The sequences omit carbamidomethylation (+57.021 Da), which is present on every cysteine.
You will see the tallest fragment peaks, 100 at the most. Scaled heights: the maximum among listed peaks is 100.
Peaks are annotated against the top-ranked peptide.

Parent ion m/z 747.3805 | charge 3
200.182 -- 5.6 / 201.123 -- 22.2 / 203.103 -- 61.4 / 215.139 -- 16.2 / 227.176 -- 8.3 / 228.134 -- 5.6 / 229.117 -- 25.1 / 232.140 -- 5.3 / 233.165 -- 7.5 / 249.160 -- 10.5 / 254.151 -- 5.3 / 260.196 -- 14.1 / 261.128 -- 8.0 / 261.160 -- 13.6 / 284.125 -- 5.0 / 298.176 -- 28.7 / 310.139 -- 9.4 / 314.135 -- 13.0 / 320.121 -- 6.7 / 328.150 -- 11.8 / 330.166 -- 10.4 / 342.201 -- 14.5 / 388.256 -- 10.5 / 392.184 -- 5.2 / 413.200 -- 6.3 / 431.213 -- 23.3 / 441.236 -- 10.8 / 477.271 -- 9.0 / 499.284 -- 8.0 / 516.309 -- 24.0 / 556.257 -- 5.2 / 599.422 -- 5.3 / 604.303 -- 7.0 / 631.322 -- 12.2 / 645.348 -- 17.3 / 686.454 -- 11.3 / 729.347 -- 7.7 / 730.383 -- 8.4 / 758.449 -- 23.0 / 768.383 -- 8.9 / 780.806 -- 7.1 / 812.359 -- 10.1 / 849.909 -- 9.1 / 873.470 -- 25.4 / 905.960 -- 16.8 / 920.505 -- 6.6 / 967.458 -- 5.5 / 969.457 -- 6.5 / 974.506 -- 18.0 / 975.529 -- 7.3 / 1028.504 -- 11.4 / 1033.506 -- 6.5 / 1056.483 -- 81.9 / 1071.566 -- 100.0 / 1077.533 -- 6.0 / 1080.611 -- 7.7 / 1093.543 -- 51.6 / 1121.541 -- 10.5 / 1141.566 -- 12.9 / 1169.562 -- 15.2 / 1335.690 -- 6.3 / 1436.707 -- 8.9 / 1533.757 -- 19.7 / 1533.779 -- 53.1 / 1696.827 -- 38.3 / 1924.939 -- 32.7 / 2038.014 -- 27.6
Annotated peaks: y2 = 260.196, y3 = 388.256, y4 = 516.309, y5 = 645.348, y6 = 758.449, y7 = 873.470, y8 = 974.506, y9 = 1071.566, y11 = 1335.690, y12 = 1436.707, y13 = 1533.779, y14 = 1696.827, y16 = 1924.939, y17 = 2038.014, b2 = 203.103, b4 = 431.213, b9 = 1056.483, b10 = 1169.562, y4-NH3 = 499.284, b3-H2O = 298.176, b4-H2O = 413.200, a10 = 1141.566, internal LD-CO = 201.123, internal TL = 215.139, internal LD = 229.117, internal PTD = 314.135, internal TLD = 330.166, internal LDI = 342.201, internal PTDLE = 556.257
Best candidate: TTLDIYPTELPTDLEQQLK with a sodium ion in place of a proton (+21.982 Da); the site is not settled
Conf.: 0.90
Also possible: n/a
Observed mass: 2239.120 Da

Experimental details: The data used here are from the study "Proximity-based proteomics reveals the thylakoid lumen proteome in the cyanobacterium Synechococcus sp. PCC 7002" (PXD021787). Organisms in this study: Synechococcus sp. and Picosynechococcus sp. PCC 7002. Sample conditions: strain: PCC 7002; material: cells; medium: A+ medium, 37 °C, continuous light; treatment: biotin-phenol 2.5 mM 30 min then H2O2 10 mM 1 min (APEX2 labelling); extract: streptavidin enrichment of biotinylated proteins, on-bead trypsin digest. Proteins were proteolysed with trypsin. Instrument for these spectra: Q Exactive HF-X. Fragment peaks have been charge-reduced to 1+ wherever their charge could be determined.